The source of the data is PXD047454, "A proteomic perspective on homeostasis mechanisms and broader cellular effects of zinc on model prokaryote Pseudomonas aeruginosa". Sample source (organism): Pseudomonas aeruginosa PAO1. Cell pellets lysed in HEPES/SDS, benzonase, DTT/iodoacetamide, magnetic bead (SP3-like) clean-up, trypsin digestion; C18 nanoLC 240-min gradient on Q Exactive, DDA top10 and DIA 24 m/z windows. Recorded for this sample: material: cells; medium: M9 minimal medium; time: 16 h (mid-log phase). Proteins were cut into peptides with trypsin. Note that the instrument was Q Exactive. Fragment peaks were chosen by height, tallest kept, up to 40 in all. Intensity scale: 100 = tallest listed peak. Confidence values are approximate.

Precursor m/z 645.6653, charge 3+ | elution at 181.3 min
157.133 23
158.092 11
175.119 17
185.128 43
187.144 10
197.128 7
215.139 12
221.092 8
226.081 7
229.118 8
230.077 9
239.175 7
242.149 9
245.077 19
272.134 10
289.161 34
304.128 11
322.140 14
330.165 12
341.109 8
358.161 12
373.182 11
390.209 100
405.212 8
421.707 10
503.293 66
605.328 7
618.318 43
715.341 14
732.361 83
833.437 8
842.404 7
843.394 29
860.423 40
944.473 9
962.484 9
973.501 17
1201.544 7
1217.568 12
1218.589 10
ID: LAVGYTLDELQNDITGGR, probability 99%
Formula: C83H135N23O30; Calculated monoisotopic mass: 1933.9745 Da; Precursor mass error: -0.2 ppm; Matched intensity: 94%; Cleavages seen: 12 of 17; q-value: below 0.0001; Source protein: Carbamoyl phosphate synthase large chain (carB, P38100); Location: 326-343; Organism: Pseudomonas aeruginosa; Order taken from the database: L1-A2, V3-T6
Peaks accounted for: y1 (175.119), y3 (289.161), y4 (390.209), y5 (503.293), y6 (618.318), y7 (732.361), y8 (860.423), y9 (973.501), y11 (1217.568), b2 (185.128), b6 (605.328), b8 (833.437), b9 (962.484), y1-NH3 (158.092), y3-NH3 (272.134), y4-NH3 (373.182), y7-NH3 (715.341), y8-H2O (842.404), y8-NH3 (843.394), y8-H2O++ (421.707), b9-H2O (944.473), a2 (157.133), internal TL-CO (187.144), internal TL-H2O (197.128), internal TL (215.139), internal GY (221.092), internal LD (229.118), internal ND (230.077), internal LQ (242.149), internal DE (245.077), internal GYT-H2O (304.128), internal GYT (322.140), internal TLD (330.165), internal LDE (358.161)